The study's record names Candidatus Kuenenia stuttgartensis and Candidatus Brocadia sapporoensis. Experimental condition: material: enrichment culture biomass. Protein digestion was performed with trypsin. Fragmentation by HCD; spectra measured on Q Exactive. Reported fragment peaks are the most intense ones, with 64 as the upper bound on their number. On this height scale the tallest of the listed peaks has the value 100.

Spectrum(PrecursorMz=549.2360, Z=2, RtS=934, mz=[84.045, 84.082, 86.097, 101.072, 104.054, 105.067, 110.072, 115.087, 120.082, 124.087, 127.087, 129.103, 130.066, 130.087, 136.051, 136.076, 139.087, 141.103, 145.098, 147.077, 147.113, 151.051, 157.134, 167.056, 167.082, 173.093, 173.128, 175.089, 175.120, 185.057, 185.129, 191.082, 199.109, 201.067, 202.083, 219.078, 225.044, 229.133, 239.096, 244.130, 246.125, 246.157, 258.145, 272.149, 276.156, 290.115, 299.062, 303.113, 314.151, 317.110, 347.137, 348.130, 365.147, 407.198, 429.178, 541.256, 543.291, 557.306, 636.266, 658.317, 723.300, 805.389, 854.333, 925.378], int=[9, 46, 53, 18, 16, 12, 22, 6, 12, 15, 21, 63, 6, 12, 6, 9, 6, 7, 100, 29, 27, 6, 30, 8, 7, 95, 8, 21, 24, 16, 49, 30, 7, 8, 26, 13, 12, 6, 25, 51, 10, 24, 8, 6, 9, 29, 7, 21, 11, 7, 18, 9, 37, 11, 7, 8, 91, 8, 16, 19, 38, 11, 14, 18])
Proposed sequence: TAAMSGGDMEK
Probability correct: 99%
Close rivals: -
Modifications: none; Chemical formula: C42H72N12O18S2; Calculated mass: 1096.4529 Da; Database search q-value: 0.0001; Order taken from the database: T1-A2, G6-D8
Peaks accounted for: 145.10 -> a(2), 173.09 -> b(2), 129.10 -> y(1)-H2O, 244.13 -> b(3), 84.08 -> imm. K-NH3, 723.30 -> y(7), 147.11 -> y(1), 202.08 -> int(SGG), 925.38 -> y(9), 347.14 -> int(AMSG), 104.05 -> imm. M, 636.27 -> y(6), 854.33 -> y(8), 130.09 -> y(1)-NH3, 407.20 -> y(3), 276.16 -> y(2), 84.05 -> imm. E-H2O, 258.15 -> y(2)-H2O, 317.11 -> int(SGGD)